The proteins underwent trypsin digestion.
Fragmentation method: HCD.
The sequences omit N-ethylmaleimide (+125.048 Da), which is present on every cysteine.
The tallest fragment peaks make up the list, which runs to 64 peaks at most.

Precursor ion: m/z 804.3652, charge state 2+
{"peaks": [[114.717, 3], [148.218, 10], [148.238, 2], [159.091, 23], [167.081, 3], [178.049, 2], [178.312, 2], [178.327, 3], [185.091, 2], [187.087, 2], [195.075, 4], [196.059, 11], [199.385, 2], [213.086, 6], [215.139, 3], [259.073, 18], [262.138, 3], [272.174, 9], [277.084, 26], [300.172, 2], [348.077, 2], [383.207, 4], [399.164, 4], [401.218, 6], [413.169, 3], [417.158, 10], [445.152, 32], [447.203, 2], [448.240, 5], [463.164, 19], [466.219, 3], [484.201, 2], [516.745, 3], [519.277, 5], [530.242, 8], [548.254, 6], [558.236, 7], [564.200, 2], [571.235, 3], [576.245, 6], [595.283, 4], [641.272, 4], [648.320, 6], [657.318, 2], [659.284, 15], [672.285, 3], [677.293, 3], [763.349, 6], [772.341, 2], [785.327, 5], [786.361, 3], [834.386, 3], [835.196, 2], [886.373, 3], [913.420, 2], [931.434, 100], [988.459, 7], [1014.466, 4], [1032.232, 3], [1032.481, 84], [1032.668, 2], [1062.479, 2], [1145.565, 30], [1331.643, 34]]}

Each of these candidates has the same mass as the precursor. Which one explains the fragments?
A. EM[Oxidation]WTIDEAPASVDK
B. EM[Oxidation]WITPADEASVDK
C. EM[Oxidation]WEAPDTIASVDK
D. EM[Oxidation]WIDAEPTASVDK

B (EM[Oxidation]WITPADEASVDK).

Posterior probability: 99%
Interpreted peaks: y9 = 931.434, y10 = 1032.481, y12 = 1331.643, b3-H2O = 445.152, y11 = 1145.565, b2 = 277.084, immonium W = 159.091, b3 = 463.164, b2-H2O = 259.073, b5-H2O = 659.284, WI-CO internal = 272.174, b4-H2O = 558.236, b2-CH4SO = 213.086, b4 = 576.245, WIT internal = 401.218, y6 = 648.320, y7 = 763.349, a4 = 548.254, y4 = 448.240, y5 = 519.277, y10-H2O = 1014.466, WIT-H2O internal = 383.207, b3-CH4SO = 399.164, b5 = 677.293, PADE internal = 413.169, IT internal = 215.139, y2 = 262.138, y10^2 = 516.745, PADEAS internal = 571.235, y8 = 834.386, y9^2 = 466.219, y9-H2O = 913.420, y12-H2O^2 = 657.318, M[Oxidation]WI internal = 447.203, PADEA internal = 484.201, WI internal = 300.172